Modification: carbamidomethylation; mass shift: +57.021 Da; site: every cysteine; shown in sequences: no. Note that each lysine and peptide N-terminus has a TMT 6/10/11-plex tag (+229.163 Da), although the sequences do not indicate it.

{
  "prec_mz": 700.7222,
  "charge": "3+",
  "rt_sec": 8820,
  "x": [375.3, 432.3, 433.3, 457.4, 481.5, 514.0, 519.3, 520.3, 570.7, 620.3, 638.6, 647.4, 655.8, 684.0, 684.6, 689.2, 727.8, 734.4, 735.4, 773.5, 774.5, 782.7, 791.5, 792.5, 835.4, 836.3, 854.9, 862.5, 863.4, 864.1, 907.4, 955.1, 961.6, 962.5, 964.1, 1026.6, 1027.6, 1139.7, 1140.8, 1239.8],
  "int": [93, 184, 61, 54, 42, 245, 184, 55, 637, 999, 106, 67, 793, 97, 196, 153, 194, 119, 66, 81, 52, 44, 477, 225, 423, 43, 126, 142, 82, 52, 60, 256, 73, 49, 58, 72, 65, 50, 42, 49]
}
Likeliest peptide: LNTPEELIVAGSQSGSIR, probability 99%
Mods: only the fixed ones
Theoretical neutral mass: 2099.1425 Da
Precursor error: +1.1 ppm
Explained intensity: 78%
Bond coverage: 9 of 17
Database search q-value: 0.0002
From protein: Katanin p80 WD40 repeat-containing subunit B1 (KATNB1, Q9BVA0)
Residues: 71-88
Residues whose order the peaks leave open: L1-L7, S16-R18
Ions assigned: y3 (375.3) | y4 (432.3) | y4 isotope (433.3) | y10^2 (481.5) | b7^2 (514.0) | y5 (519.3) | y5 isotope (520.3) | b8^2 (570.7) | b9^2 (620.3) | y6 (647.4) | b10^2 (655.8) | b11^2 (684.0) | b12^2 (727.8) | y7 (734.4) | y7 isotope (735.4) | y8-18 (773.5) | y8 or b13^2 (791.5) | b14^2 (835.4) | y9 (862.5) | y9 isotope (863.4) | y10 (961.6) | y10 isotope (962.5) | b7 (1026.6) | b8 (1139.7) | b8 isotope (1140.8)

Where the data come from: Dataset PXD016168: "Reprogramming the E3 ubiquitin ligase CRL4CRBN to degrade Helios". Taxon: Homo sapiens. Conditions of this sample: run type: fraction series; strain: Jurkat; material: cells; health: T-cell acute lymphoblastic leukemia cell line; time: 4 hours; tmt channels: vehicle (DMSO) x3, ALV1 1 µM, ALV2 1 µM; fraction: 24. Digest: trypsin. The measurements used Orbitrap Fusion Lumos as the mass spectrometer and CID for fragmentation. Fragments were measured at unit resolution, so match them within 0.5 m/z.